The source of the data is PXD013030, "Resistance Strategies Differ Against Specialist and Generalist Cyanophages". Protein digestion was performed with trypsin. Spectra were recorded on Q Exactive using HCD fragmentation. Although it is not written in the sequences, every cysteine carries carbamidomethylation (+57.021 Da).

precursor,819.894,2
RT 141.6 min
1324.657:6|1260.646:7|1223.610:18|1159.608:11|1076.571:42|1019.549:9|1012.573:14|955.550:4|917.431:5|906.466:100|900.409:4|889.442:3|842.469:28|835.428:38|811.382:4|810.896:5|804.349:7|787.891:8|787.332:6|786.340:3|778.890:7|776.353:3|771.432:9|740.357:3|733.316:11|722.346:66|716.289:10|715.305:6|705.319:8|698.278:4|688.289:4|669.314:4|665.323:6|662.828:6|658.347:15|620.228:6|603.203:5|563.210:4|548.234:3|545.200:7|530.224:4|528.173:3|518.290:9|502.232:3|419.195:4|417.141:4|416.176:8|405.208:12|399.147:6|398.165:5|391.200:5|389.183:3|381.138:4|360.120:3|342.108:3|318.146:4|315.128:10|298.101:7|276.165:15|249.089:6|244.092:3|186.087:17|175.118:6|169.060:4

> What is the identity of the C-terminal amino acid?
Residue: arginine (R).

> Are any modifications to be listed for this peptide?
Yes, list oxidation on M5 and oxidation on M11.

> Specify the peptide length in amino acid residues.
The peptide is 15 residues long.

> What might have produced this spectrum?
ANETM[Oxidation]GIALGM[Oxidation]IETR
Posterior probability: 99%

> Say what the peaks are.
175.118 (y1), 276.165 (y2), 405.208 (y3), 518.290 (y4), 665.323 (y5), 722.346 (y6), 835.428 (y7), 906.466 (y8), 1019.549 (y9), 1076.571 (y10), 1223.610 (y11), 1324.657 (y12), 662.828 (y12^2+), 186.087 (b2), 315.128 (b3), 416.176 (b4), 563.210 (b5), 620.228 (b6), 733.316 (b7), 804.349 (b8), 917.431 (b9), 658.347 (y6-64), 705.319 (y6-17), 771.432 (y7-64), 842.469 (y8-64), 889.442 (y8-17), 955.550 (y9-64), 1012.573 (y10-64), 1159.608 (y11-64), 1260.646 (y12-64), 169.060 (b2-17), 298.101 (b3-17), 398.165 (b4-18), 399.147 (b4-17), 545.200 (b5-18), 603.203 (b6-17), 669.314 (b7-64), 715.305 (b7-18), 716.289 (b7-17), 740.357 (b8-64), 786.340 (b8-18), 787.332 (b8-17), 900.409 (b9-17), 776.353 (a8), 787.891 (precursor-64^2+), 811.382 (precursor-17^2+), 244.092 (NE internal), 249.089 (TM[Oxidation] internal), 318.146 (M[Oxidation]GI internal), 389.183 (M[Oxidation]GIA internal), 419.195 (TM[Oxidation]GI internal)

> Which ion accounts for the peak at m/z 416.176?
mz=416.176; ion=b4; description=the first 4 residues (ANET), charge 1+

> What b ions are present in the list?
b2, b3, b4, b5, b6, b7, b8 and b9.

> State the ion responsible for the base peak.
What appears at m/z 906.466 is y8, namely the last 8 residues (ALGMIETR), charge 1+.